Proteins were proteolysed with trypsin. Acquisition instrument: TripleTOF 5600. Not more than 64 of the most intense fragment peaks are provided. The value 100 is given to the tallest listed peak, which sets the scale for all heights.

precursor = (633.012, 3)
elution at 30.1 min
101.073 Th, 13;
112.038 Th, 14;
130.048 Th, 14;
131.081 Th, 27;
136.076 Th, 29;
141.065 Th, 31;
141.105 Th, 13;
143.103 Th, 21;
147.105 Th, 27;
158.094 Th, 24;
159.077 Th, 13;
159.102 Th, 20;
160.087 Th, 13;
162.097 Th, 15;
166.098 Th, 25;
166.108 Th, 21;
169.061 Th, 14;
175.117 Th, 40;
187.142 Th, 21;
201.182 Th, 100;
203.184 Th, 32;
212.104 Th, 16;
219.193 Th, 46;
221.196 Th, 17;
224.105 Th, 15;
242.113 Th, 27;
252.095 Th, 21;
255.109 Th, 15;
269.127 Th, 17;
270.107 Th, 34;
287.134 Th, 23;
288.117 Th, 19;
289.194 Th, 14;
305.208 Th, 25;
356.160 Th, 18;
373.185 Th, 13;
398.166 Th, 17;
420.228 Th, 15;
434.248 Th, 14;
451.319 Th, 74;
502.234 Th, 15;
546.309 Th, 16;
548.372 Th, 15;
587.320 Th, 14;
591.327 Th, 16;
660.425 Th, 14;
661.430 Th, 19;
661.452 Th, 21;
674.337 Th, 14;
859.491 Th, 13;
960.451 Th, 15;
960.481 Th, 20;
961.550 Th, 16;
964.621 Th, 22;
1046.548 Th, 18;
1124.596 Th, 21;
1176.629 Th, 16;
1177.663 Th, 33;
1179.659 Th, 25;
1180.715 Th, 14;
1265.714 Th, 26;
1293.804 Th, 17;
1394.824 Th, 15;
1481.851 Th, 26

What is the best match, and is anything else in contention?
[Acetyl]-SGTQSTITDRFPLK[iTRAQ8plex] - almost certain

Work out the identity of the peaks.
| m/z | ion |
|---|---|
| 130.048 | b1 |
| 159.077 | a2 |
| 169.061 | b2-H2O |
| 270.107 | b3-H2O |
| 287.134 | internal GTQ |
| 288.117 | b3 |
| 373.185 | internal TDR |
| 398.166 | b4-H2O |
| 451.319 | y1 |
| 661.452 | y3 |
| 964.621 | y5 |
| 1180.715 | y7 |
| 1293.804 | y8 |
| 1394.824 | y9 |
| 1481.851 | y10 |

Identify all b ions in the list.
b1 and b3.

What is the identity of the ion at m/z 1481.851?
It is y10 at m/z 1481.851: the last 10 residues (STITDRFPLK), charge 1+.